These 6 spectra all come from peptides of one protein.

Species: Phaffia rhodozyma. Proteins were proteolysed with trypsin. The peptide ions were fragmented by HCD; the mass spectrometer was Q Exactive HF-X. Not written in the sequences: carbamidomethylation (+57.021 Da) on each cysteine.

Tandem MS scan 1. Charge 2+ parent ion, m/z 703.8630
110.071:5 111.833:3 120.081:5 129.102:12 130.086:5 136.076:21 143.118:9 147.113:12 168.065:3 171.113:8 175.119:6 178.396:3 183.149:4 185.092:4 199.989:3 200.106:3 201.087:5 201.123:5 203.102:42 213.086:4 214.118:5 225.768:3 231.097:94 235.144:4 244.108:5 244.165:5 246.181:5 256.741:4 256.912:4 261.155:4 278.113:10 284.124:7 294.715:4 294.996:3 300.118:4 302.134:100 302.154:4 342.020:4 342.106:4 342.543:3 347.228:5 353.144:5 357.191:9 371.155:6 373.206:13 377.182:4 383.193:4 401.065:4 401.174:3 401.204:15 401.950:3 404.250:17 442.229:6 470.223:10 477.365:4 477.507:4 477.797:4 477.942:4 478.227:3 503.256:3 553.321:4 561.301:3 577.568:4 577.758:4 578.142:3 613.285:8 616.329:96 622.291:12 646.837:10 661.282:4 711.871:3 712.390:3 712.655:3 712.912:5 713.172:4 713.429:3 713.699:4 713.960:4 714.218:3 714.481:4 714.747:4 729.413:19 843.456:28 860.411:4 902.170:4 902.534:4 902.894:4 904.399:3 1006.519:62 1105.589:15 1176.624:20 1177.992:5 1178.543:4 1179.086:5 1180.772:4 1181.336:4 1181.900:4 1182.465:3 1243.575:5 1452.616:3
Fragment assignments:
mz,ion
129.10,y1-H2O
130.09,y1-NH3
136.08,imm. Y
143.12,int. AV-CO
147.11,y1
171.11,int. AV
201.09,int. EA
203.10,a2
213.09,b2-H2O
231.10,b2
246.18,y2
278.11,int. YN
284.12,b3-H2O
300.12,int. PDS
302.13,b3
371.16,int. PDSA
373.21,a4
377.18,int. VYN
383.19,b4-H2O
401.20,b4
404.25,y4
470.22,int. PDSAV
616.33,y6
661.28,b6-NH3
712.39,y7-NH3
729.41,y7
843.46,y8
1006.52,y9
1105.59,y10
1176.62,y11
1243.58,b12-NH3
Assignment: TEAVYNIPDSAVK
Assignment confidence: confident

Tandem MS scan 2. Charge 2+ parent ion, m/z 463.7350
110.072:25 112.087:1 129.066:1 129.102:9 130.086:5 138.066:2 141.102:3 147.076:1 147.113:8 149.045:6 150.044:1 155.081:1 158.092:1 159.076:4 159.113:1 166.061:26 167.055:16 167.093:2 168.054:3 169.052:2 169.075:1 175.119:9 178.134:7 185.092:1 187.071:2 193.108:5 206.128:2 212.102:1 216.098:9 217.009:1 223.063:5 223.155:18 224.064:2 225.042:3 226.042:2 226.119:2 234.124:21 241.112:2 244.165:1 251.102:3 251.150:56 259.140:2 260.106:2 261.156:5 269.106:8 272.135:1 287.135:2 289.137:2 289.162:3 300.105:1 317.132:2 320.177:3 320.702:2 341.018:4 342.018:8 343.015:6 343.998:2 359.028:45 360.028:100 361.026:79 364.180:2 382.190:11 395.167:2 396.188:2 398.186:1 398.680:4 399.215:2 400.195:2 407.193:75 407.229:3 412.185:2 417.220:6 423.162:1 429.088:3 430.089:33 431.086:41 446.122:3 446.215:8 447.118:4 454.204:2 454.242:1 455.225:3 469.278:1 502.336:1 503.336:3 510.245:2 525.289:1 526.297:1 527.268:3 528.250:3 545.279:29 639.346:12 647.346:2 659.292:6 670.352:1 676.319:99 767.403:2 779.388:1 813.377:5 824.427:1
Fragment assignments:
mz,ion
110.07,imm. H
112.09,imm. R-NH3
158.09,y1-NH3
175.12,y1
223.16,a2
251.15,b2
272.14,y2-NH3
289.16,y2
364.18,b3-H2O
382.19,b3
398.68,y6-NH3 2+
400.20,y3-NH3
407.19,y6 2+
417.22,y3
455.23,precursor-NH3 2+
510.25,b4
527.27,y4-H2O
528.25,y4-NH3
545.28,y4
659.29,y5-NH3
676.32,y5
813.38,y6
Assignment: LHMQQNR
Assignment confidence: confident

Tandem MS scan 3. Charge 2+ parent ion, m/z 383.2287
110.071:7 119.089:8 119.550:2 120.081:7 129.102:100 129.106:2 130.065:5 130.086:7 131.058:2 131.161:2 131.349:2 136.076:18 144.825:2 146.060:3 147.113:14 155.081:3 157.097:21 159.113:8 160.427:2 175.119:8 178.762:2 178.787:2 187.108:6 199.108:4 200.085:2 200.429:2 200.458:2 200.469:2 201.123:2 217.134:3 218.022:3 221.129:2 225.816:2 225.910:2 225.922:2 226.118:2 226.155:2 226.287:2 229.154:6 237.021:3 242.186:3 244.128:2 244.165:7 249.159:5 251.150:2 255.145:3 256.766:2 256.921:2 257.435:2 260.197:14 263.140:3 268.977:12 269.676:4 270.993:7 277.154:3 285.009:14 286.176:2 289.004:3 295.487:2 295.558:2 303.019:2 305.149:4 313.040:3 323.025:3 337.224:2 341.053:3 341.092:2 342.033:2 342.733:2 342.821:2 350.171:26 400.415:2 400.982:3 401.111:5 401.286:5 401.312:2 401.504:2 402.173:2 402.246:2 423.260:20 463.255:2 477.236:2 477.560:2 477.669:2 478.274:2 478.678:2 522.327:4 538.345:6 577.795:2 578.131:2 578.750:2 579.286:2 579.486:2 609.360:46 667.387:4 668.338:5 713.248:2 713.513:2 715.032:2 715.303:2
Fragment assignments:
mz,ion
129.10,a2
130.09,y1-NH3
136.08,imm. Y
147.11,y1
157.10,b2
159.11,int. VS-CO
187.11,int. VS
226.12,b3-H2O
242.19,y2-H2O
244.13,b3
249.16,int. YL-CO
260.20,y2
263.14,int. VY
277.15,int. YL
286.18,int. VSV
350.17,int. SVY
423.26,y3
463.26,int. SVYL
522.33,y4
609.36,y5
Assignment: GVSVYLK
Assignment confidence: confident

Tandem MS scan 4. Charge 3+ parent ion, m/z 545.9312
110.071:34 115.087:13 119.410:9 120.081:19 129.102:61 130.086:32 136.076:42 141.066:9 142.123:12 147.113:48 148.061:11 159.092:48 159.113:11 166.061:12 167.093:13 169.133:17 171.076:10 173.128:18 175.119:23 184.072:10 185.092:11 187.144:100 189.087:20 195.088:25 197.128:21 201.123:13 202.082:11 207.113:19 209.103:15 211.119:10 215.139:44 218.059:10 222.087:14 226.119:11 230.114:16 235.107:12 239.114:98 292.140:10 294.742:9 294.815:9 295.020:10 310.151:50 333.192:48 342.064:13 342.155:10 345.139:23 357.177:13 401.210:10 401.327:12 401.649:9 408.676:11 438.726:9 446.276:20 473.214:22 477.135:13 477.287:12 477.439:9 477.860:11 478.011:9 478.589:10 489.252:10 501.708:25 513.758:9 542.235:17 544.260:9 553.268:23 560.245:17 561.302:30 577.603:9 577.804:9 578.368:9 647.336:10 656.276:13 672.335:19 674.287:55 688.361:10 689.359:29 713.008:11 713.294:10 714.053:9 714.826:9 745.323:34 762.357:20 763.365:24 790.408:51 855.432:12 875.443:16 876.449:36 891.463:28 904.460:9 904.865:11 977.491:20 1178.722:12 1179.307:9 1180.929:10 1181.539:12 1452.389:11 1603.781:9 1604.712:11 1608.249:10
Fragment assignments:
mz,ion
110.07,imm. H
129.10,y1-H2O
130.09,y1-NH3
136.08,imm. Y
147.11,y1
159.09,imm. W
211.12,a2
239.11,b2
292.14,b3-H2O
310.15,b3
333.19,y2
345.14,int. TQD
357.18,int. QDL
446.28,y3
473.21,b4
542.24,b5-H2O
560.25,b5
561.30,y4
656.28,b6-H2O
672.34,y5-NH3
674.29,b6
689.36,y5
745.32,b7
790.41,y6
891.46,y7
Assignment: THAYSNATTQDLWK
Assignment confidence: confident

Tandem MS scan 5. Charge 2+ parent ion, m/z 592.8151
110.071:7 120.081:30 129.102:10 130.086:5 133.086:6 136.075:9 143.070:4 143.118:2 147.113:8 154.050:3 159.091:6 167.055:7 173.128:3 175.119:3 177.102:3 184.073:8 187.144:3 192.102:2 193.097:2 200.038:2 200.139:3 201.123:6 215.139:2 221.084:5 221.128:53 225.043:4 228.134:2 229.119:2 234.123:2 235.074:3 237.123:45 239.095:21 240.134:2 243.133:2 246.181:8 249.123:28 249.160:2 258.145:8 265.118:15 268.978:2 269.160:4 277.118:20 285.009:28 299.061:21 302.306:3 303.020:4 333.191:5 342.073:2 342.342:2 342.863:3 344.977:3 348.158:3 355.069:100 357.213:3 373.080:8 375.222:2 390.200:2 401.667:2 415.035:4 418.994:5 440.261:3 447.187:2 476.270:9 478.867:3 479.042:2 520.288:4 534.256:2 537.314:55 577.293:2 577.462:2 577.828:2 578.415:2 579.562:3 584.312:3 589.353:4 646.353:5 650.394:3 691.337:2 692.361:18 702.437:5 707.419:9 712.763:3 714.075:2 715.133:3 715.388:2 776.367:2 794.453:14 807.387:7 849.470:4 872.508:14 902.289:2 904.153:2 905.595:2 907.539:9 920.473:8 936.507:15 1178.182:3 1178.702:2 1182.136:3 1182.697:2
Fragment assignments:
mz,ion
120.08,imm. F
129.10,y1-H2O
130.09,y1-NH3
147.11,y1
221.13,a2
246.18,y2
249.12,b2
348.16,int. SM[Oxidation]L
357.21,y3-H2O
375.22,y3
476.27,y4
589.35,y5
691.34,b6-H2O
702.44,y6
849.47,y7
872.51,y8-CH4SO
936.51,y8
Assignment: TFSM[Oxidation]LITEVK
Assignment confidence: confident

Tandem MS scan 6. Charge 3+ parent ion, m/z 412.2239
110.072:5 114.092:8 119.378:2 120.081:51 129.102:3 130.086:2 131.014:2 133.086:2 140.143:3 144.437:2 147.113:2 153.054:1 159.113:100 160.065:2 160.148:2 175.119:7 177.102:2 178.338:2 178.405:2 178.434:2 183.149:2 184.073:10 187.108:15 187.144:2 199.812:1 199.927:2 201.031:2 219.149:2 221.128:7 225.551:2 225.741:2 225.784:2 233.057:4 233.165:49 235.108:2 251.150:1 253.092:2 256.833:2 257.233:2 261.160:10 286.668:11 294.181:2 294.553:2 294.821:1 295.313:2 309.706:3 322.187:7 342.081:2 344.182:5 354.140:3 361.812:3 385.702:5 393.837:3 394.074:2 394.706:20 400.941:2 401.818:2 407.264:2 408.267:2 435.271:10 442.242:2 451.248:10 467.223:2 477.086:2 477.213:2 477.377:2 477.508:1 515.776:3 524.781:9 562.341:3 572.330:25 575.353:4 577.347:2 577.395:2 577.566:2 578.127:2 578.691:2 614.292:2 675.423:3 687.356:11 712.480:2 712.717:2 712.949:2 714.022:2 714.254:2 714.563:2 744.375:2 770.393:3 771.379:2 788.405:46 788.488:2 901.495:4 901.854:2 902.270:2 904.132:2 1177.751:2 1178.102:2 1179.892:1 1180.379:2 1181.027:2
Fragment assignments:
mz,ion
110.07,imm. H
120.08,imm. F
159.11,a2
175.12,y1
187.11,b2
233.17,int. FI-CO
251.15,int. HL
253.09,int. DH
261.16,int. FI
286.67,y4 2+
322.19,y2
344.18,y5 2+
354.14,int. TDH
385.70,y6-H2O 2+
394.71,y6 2+
435.27,y3
442.24,y7-H2O 2+
451.25,y7 2+
467.22,int. ITDH
515.78,y8-H2O 2+
524.78,y8 2+
572.33,y4
687.36,y5
770.39,y6-H2O
771.38,y6-NH3
788.41,y6
901.50,y7
Assignment: SVFITDHLFR
Assignment confidence: confident

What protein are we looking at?
Puromycin-sensitive aminopeptidase and related aminopeptidases (A0A0F7SL58).

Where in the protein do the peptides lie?
TEAVYNIPDSAVK (108-120), SVFITDHLFR (587-596), GVSVYLK (650-656), THAYSNATTQDLWK (657-670), LHMQQNR (705-711), TFSMLITEVK (985-994).

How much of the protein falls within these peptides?
6% of the sequence (61 out of 1101 residues).